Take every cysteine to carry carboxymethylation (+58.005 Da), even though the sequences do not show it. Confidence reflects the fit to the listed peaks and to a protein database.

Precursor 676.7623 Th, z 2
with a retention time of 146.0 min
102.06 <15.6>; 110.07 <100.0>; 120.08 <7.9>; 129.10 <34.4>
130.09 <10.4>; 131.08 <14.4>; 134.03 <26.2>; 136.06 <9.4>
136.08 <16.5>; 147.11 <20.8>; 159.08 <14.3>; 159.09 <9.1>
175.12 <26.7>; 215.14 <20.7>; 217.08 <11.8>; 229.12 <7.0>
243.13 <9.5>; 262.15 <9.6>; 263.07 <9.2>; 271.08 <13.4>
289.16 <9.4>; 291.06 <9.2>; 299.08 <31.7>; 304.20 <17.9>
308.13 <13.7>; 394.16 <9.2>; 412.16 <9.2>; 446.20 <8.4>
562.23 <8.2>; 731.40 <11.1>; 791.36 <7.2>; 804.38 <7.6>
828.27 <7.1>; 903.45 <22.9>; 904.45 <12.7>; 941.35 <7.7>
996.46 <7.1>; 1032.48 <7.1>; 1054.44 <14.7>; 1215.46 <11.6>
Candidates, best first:
1. HCLLTCEECK	99%
PTMs: only the fixed ones
Elemental formula: C53H85N13O22S3
Theoretical neutral mass: 1351.5094 Da
Explained intensity: 55%
Backbone bonds with an ion: 7 of 9
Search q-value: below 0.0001
Organism: Callithrix jacchus
Measured neutral mass: 1351.510 Da
Stretches of unproven order: T5-C6
Peak annotations:
102.06  imm. E
110.07  imm. H
129.10  y(1)-H2O
130.09  y(1)-NH3
147.11  y(1)
215.14  internal LT
263.07  internal TC
271.08  a(2)
291.06  internal CE
299.08  b(2)
308.13  y(2)
394.16  b(6)++
412.16  b(3)
828.27  y(6)
941.35  y(7)
1054.44  y(8)
1215.46  y(9)

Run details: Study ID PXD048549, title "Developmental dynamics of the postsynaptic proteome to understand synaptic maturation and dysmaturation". Organisms in this study: Callithrix jacchus and Mus musculus. Conditions of this sample: health: normal; time: adult; extract: postsynaptic density fraction. Digestion protease: trypsin. The peptide ions were fragmented by HCD; the mass spectrometer was Q Exactive HF-X.